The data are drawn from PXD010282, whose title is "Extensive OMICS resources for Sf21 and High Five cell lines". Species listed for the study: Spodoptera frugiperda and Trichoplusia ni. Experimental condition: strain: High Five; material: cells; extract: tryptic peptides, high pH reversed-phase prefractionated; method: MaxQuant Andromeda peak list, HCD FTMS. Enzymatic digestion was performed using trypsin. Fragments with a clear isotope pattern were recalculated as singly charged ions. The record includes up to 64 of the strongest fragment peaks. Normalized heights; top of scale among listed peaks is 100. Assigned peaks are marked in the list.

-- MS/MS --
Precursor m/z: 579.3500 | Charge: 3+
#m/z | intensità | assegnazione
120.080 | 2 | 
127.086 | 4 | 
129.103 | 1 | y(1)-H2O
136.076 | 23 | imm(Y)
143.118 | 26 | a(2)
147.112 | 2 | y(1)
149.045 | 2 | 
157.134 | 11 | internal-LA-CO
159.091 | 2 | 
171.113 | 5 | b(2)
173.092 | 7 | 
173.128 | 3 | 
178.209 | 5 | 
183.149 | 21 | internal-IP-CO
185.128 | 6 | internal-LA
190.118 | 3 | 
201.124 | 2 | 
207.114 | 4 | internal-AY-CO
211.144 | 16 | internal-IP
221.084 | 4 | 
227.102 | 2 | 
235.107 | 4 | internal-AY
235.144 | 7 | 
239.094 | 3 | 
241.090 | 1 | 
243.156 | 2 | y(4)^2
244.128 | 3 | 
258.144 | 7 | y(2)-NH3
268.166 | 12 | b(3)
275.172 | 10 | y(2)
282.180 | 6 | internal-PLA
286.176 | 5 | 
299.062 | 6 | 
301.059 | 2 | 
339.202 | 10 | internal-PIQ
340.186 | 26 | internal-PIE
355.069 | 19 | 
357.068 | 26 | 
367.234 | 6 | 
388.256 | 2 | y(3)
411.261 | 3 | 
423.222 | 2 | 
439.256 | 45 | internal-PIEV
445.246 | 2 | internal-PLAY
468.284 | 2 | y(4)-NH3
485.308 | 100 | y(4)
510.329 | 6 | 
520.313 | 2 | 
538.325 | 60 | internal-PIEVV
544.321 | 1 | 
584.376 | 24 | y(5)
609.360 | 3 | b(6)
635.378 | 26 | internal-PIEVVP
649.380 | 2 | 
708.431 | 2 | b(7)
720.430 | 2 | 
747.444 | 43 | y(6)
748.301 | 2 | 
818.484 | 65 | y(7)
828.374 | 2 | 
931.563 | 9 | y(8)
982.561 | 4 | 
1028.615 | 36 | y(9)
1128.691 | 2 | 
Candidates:
#1 GIPIEVVPLAYVPIQK	secure
PTMs: none
Chemical formula: C84H138N18O21
Monoisotopic mass: 1735.0284 Da
Precursor error: -0.1 ppm
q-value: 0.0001
Species: Trichoplusia ni